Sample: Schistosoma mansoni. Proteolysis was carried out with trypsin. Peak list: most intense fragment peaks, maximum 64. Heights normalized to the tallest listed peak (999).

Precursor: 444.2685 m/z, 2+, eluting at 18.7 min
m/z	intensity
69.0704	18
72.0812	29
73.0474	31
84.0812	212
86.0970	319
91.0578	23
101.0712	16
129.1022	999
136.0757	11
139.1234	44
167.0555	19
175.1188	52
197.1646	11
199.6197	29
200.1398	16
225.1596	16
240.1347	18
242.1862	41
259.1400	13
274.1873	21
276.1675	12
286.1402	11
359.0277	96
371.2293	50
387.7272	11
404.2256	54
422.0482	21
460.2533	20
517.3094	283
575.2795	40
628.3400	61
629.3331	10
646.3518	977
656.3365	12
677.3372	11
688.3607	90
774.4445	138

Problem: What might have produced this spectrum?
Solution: IKELQTR (confident, 99%)

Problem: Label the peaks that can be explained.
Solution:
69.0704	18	?
72.0812	29	?
73.0474	31	?
84.0812	212	immonium K-17
86.0970	319	immonium L/I
91.0578	23	?
101.0712	16	immonium Q
129.1022	999	?
136.0757	11	?
139.1234	44	?
167.0555	19	?
175.1188	52	y1
197.1646	11	?
199.6197	29	?
200.1398	16	?
225.1596	16	b2-17
240.1347	18	?
242.1862	41	b2
259.1400	13	y2-17
274.1873	21	?
276.1675	12	y2
286.1402	11	?
359.0277	96	?
371.2293	50	b3
387.7272	11	y6^2
404.2256	54	y3
422.0482	21	?
460.2533	20	?
517.3094	283	y4
575.2795	40	?
628.3400	61	y5-18
629.3331	10	?
646.3518	977	y5
656.3365	12	?
677.3372	11	?
688.3607	90	?
774.4445	138	y6